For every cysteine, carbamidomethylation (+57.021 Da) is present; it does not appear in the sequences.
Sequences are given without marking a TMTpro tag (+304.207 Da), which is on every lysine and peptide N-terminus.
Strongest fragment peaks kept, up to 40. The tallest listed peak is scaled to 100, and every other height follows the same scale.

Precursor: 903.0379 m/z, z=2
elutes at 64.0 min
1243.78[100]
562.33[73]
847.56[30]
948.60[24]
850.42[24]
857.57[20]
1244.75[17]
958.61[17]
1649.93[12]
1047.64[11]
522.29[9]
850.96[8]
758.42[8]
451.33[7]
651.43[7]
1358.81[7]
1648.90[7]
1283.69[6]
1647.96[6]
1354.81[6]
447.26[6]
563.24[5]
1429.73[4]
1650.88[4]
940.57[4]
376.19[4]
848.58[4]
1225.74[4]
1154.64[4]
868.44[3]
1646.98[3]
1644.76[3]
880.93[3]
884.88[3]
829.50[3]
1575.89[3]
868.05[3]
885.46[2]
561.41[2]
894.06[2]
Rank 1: AADPVVTPVEAK
Est. probability: 0.99
Next best: none
Modifications: only the fixed ones
Calculated monoisotopic mass: 1804.0591 Da
Backbone bonds with an ion: 9 of 11
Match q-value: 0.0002
From protein: Putative secreted protein (KY5_6592c, A0A291QIJ2)
Measured neutral mass: 1804.061 Da
Order not shown by the fragments: P4-V5, P8-V9
Fragment annotation: y1 (451.33); y2 (522.29); y3 (651.43); y5 (847.56); y6 (948.60); y7 (1047.64); y9 (1243.78); y10 (1358.81); y11 (1429.73); b1 (376.19); b2 (447.26); b3 (562.33); b5 (758.42); b6 (857.57); b7 (958.61); b9 (1154.64); b10 (1283.69); b11 (1354.81); y9-H2O (1225.74); b7-H2O (940.57); parent-H2O(2+) (894.06); b3 isotope (563.24); y5 isotope (848.58); y9 isotope (1244.75)

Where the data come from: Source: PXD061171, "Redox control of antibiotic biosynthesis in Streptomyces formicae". Taxonomy: Streptomyces formicae. Sample conditions: material: whole-cell biomass; medium: SFM agar; time: 5 days growth. Enzyme used for proteolysis: trypsin. Acquired on Orbitrap Eclipse with CID. Fragment m/z values are accurate only to about 0.5.